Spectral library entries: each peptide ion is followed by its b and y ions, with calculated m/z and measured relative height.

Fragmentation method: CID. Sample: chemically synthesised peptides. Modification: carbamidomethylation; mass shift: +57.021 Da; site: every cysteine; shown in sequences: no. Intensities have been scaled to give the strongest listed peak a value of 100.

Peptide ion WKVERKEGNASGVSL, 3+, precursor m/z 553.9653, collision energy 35
-----
{219.134, 17} <y_2>
{315.182, 1} <b_2>
{414.250, 1} <b_3>
{481.251, 6} <y_10²⁺>
{533.293, 5} <y_6>
{599.820, 3} <b_10²⁺>
{643.336, 3} <b_11²⁺>
{671.847, 11} <b_12²⁺>
{673.357, 8} <y_13²⁺>
{699.394, 1} <b_5>
{704.357, 1} <y_8>
{721.381, 100} <b_13²⁺>
{737.405, 2} <y_14²⁺>
{764.897, 48} <b_14²⁺>
{1127.596, 2} <b_9>
-----

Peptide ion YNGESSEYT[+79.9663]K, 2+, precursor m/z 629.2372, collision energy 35
-----
{278.114, 20} <b_2>
{328.127, 3} <y_2>
{335.135, 3} <b_3>
{462.173, 2} <y_7²⁺>
{464.178, 7} <b_4>
{490.684, 1} <y_8²⁺>
{491.190, 6} <y_3>
{547.706, 11} <y_9²⁺>
{551.210, 6} <b_5>
{620.233, 100} <y_4>
{707.265, 12} <y_5>
{767.284, 2} <b_7>
{794.297, 32} <y_6>
{923.339, 7} <y_7>
{930.348, 3} <b_8>
{980.361, 43} <y_8>
{1094.404, 6} <y_9>
{1111.362, 2} <b_9>
-----

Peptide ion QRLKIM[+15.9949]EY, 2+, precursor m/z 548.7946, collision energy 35
-----
{182.081, 14} <y_1>
{285.167, 6} <b_2>
{311.124, 8} <y_2>
{393.736, 14} <b_6²⁺>
{398.251, 6} <b_3>
{406.715, 4} <y_6²⁺>
{458.159, 100} <y_3>
{484.765, 4} <y_7²⁺>
{526.346, 45} <b_4>
{571.243, 4} <y_4>
{639.430, 22} <b_5>
{699.338, 6} <y_5>
{786.465, 31} <b_6>
{812.422, 8} <y_6>
{915.508, 24} <b_7>
-----

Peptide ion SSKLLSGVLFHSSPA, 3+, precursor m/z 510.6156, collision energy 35
-----
{187.108, 16} <y_2>
{379.695, 6} <y_7²⁺>
{386.732, 7} <b_8²⁺>
{429.229, 4} <y_8²⁺>
{443.274, 10} <b_9²⁺>
{457.740, 3} <y_9²⁺>
{498.231, 7} <y_5>
{501.256, 5} <y_10²⁺>
{585.338, 4} <b_11²⁺>
{616.366, 2} <b_6>
{628.854, 2} <b_12²⁺>
{645.299, 10} <y_6>
{672.370, 79} <b_13²⁺>
{673.388, 100} <b_7>
{720.896, 3} <b_14²⁺>
{721.904, 1} <y_14²⁺>
{758.383, 6} <y_7>
{772.456, 6} <b_8>
-----